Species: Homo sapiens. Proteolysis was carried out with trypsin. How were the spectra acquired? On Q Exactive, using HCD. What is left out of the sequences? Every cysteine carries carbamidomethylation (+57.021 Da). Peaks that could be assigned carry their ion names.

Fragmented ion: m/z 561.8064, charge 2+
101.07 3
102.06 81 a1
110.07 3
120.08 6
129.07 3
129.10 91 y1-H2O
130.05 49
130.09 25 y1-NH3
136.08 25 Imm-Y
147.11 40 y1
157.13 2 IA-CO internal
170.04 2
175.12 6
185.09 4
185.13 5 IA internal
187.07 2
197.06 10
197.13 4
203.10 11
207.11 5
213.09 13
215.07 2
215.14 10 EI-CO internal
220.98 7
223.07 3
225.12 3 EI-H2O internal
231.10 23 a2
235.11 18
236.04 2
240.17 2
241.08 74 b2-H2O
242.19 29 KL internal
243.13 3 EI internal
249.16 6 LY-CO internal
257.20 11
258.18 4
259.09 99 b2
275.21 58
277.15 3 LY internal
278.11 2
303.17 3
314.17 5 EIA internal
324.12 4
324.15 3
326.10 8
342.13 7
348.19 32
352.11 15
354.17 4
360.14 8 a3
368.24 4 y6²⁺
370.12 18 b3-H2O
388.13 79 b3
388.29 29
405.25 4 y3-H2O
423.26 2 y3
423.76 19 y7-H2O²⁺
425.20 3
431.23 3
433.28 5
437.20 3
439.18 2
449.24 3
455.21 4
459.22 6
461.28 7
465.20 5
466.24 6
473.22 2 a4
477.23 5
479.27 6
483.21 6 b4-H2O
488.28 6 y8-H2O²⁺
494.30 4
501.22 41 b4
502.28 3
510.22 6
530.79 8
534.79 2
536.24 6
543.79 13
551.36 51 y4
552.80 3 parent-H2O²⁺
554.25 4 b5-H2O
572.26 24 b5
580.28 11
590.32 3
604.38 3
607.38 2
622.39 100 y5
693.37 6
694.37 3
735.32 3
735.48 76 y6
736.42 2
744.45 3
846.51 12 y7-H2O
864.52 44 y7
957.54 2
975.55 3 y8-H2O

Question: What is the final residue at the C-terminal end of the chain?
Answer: K, that is, lysine.

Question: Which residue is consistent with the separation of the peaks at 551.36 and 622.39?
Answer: The gap amounts to 71.03; the matching residue is alanine (A) at residue mass 71.04.

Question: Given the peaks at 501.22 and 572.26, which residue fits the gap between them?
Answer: The gap amounts to 71.04; the matching residue is alanine (A) at residue mass 71.04.

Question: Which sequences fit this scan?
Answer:
- EEEIAKLYK: 99%

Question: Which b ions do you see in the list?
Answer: b2, b3, b4 and b5.

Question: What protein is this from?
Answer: Kinesin-1 heavy chain (KIF5B, P33176), residues 422 to 430.

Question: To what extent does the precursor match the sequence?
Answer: Calculation gives m/z 561.8057, hence an error of +1.3 ppm.